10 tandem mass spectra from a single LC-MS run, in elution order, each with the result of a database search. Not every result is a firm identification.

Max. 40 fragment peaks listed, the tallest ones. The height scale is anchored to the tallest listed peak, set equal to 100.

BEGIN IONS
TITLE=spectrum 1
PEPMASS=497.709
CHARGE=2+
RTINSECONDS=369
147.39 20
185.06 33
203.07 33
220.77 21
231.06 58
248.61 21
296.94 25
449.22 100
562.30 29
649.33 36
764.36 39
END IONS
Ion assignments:
449.22,y4
562.30,y5 +I
649.33,y6 +S
764.36,y7 +D
231.06,b2 +DD
203.07,a2
Best match: DDDSIGC[Propionamide]AK (prob. 70%) / none of these (prob. 30%)

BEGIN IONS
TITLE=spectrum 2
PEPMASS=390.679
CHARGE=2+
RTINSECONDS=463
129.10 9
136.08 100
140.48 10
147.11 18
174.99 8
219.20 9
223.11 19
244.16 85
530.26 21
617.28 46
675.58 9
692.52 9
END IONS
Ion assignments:
147.11,y1 +K
244.16,y2 +P
530.26,y5 +GND
617.28,y6 +S
129.10,y1-H2O
223.11,a2
136.08,immonium Y
Best match: YSGNDPK (prob. 98%)
Monoisotopic mass: 779.3450 Da; Protein's organism: Eubacterium maltosivorans; Stretches of unproven order: G3-D5

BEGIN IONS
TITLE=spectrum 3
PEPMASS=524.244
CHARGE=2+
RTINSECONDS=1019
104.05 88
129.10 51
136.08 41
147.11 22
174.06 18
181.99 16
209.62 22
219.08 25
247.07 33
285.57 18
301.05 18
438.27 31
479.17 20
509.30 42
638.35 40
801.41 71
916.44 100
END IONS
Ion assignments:
147.11,y1 +K
438.27,y3 +YK
509.30,y4 +A
638.35,y5 +E
801.41,y6 +Y
916.44,y7 +D
247.07,b2 +MD
129.10,y1-H2O
219.08,a2
479.17,int DYEA
104.05,immonium M
136.08,immonium Y
Best match: MDYEAYKK (prob. 99%)
Monoisotopic mass: 1046.4743 Da; Protein's organism: Eubacterium maltosivorans; Stretches of unproven order: Y6-K7

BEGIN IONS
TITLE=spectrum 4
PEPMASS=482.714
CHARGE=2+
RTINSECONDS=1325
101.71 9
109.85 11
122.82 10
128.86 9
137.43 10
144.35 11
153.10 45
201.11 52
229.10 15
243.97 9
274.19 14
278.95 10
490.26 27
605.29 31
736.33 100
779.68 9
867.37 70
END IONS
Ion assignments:
274.19,y2 +VR
490.26,y4 +SE
605.29,y5 +D
736.33,y6 +M
867.37,y7 +M
229.10,b2 +PM
201.11,a2
Best match: PMMDSEVR (prob. 99%)
Monoisotopic mass: 963.4154 Da; Protein's organism: Eubacterium maltosivorans; Stretches of unproven order: S5-E6, V7-R8

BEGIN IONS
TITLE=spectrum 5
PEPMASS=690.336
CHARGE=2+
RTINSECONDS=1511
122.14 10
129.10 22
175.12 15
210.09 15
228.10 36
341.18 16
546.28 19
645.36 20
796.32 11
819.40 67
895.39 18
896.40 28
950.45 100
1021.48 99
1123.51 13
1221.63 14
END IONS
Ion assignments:
175.12,y1 +R
546.28,y4 +ELE
645.36,y5 +V
819.40,y6 +C[Propionamide]
950.45,y7 +M
1021.48,y8 +A
228.10,b3-H2O
341.18,b4-H2O
Best match: ASSLAMC[Propionamide]VELER (prob. 90%)
Monoisotopic mass: 1378.6585 Da; Protein's organism: Eubacterium maltosivorans; Stretches of unproven order: A1-L4, E9-E11

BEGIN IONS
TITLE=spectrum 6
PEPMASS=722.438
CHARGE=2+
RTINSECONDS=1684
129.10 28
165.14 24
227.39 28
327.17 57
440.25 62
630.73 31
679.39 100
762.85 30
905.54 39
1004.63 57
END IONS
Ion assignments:
679.39,y6
905.54,y8 +II
1004.63,y9 +V
327.17,b3 +PTQ
440.25,b4 +L
129.10,y1-H2O
Best match: PTQLVIIPVAQHK (prob. 90%)
Monoisotopic mass: 1442.8609 Da; Protein's organism: Eubacterium maltosivorans; Stretches of unproven order: P1-Q3, P8-K13

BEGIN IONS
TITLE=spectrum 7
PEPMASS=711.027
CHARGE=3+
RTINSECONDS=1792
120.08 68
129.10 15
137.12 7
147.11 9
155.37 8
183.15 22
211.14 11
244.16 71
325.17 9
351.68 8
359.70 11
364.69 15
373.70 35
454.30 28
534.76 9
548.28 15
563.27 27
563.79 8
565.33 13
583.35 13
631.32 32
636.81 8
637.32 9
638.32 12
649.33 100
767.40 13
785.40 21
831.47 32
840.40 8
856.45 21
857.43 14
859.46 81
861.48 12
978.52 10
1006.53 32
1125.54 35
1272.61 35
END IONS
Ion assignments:
147.11,y1 +K
244.16,y2 +P
454.30,y4 +PL
583.35,y5 +E
785.40,y7 +SD
856.45,y8 +A
534.76,y10++ +T[Dehydrated]E
1125.54,y11 +G
563.27,y11++
1272.61,y12 +F
636.81,y12++
548.28,b4
649.33,b5 +T
325.17,b5++
373.70,b6++ +P
859.46,b7 +I
1006.53,b8 +F
638.32,b11++ +GT[Dehydrated]E
129.10,y1-H2O
565.33,y5-H2O
767.40,y7-H2O
631.32,b5-H2O
364.69,b6-H2O++
831.47,a7
183.15,int PI-CO
211.14,int PI
120.08,immonium F
Best match: DRYLTPIFGT[Dehydrated]EASDEPLPK (prob. 50%) / DRYLTPIFGTE[Dehydrated]ASDEPLPK (prob. 40%)
Protein's organism: Eubacterium maltosivorans

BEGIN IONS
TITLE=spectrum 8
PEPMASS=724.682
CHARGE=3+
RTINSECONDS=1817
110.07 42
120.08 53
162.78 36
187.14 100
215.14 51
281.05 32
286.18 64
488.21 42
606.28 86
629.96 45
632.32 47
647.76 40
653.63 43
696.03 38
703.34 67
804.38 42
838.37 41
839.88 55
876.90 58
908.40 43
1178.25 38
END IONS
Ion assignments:
838.37,y7
488.21,y8++ +H
647.76,y11++ +FGD
804.38,y14++ +LSI
839.88,y15++ +A
908.40,y16++ +H
215.14,b2 +TL
286.18,b3 +A
187.14,a2
703.34,p-CH4SO+++
110.07,immonium H
120.08,immonium F
Best match: TLAAHALSIFGDHGDVM[Oxidation]AC[Propionamide]R (prob. 35%) / none of these (prob. 65%)

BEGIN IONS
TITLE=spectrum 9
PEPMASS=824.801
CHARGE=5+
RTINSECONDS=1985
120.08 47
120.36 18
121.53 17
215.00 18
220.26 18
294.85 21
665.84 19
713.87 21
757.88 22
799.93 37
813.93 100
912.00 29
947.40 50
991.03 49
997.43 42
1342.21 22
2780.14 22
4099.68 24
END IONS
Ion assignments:
947.40,y17++
713.87,b12++
813.93,b14++ +SI
912.00,b16++ +PV
991.03,b18++ +SA
120.08,immonium F
Best match: EILRPVNRFEGN[Deamidated]SIPVSAFVDNEDGTYMAGSSAYEKR (prob. 30%) / EILRPVN[Deamidated]RFEGNSIPVSAFVDNEDGTYMAGSSAYEKR (prob. 25%) / none of these (prob. 45%)

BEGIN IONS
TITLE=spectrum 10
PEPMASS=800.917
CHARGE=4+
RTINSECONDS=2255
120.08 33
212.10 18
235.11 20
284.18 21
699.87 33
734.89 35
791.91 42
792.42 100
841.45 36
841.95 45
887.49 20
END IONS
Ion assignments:
734.89,y14++
791.91,y15++ +N
841.45,y16++ +V
212.10,b2 +NP
120.08,immonium F
792.42,y15++ 13C
841.95,y16++ 13C
Best match: NPATGENKLFGEFLVNAQGEDVVAGIRTPR isolated at M+1 (prob. 55%) / none of these (prob. 45%)

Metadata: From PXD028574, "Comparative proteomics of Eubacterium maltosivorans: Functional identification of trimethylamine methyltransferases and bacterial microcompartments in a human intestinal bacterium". The material is from Eubacterium maltosivorans. Cell pellets were sonicated, reduced (DTT), denatured (urea), alkylated (acrylamide), cleaned up by PAC on speedbeads, trypsin-digested overnight; peptides analysed by nanoLC-MS/MS on an Orbitrap Exploris 480. Experimental condition: material: cells; medium: basal medium with 2.5 g/L peptone and 2.5 g/L yeast extract; time: late exponential phase. Proteins were subjected to digestion with trypsin. Peptides were fragmented with HCD and the spectra were recorded on Orbitrap Exploris 480.